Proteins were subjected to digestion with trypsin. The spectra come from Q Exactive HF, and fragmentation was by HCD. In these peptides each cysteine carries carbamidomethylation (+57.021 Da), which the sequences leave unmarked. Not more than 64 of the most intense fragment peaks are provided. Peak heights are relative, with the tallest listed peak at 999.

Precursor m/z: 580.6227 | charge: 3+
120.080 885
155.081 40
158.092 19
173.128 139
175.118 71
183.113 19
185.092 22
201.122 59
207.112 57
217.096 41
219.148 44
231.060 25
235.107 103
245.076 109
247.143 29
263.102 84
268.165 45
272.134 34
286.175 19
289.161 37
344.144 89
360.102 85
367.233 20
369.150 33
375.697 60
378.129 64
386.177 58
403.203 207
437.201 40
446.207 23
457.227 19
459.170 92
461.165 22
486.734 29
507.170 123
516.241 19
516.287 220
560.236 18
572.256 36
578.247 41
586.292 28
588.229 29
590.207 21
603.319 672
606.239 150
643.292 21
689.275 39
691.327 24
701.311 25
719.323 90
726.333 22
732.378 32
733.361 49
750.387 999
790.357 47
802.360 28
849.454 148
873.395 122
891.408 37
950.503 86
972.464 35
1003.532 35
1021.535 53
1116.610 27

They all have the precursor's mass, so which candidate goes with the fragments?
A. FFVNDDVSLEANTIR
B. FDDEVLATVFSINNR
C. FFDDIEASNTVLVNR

B, that is, FDDEVLATVFSINNR. How many b and y ions match? 1 for A, 17 for B and 2 for C.

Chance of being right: 0.99
Ion assignments:
120.080,immonium F
158.092,y(1)-NH3
173.128,internal TV-CO
175.118,y(1)
183.113,internal TV-H2O
201.122,internal TV
219.148,internal VF-CO
231.060,internal DD
235.107,a(2)
245.076,internal DE
247.143,internal VF
263.102,b(2)
268.165,internal LAT-H2O
272.134,y(2)-NH3
286.175,internal LAT
289.161,y(2)
344.144,internal DEV
360.102,internal DDE
375.697,y(6)²⁺
378.129,b(3)
386.177,y(3)-NH3
403.203,y(3)
457.227,internal DEVL
459.170,internal DDEV
507.170,b(4)
516.287,y(4)
578.247,a(5)
586.292,y(5)-NH3
588.229,b(5)-H2O
603.319,y(5)
606.239,b(5)
691.327,a(6)
701.311,b(6)-H2O
719.323,b(6)
732.378,y(6)-H2O
733.361,y(6)-NH3
750.387,y(6)
790.357,b(7)
849.454,y(7)
873.395,b(8)-H2O
891.408,b(8)
950.503,y(8)
972.464,b(9)-H2O
1003.532,y(9)-H2O
1021.535,y(9)
1116.610,y(10)-H2O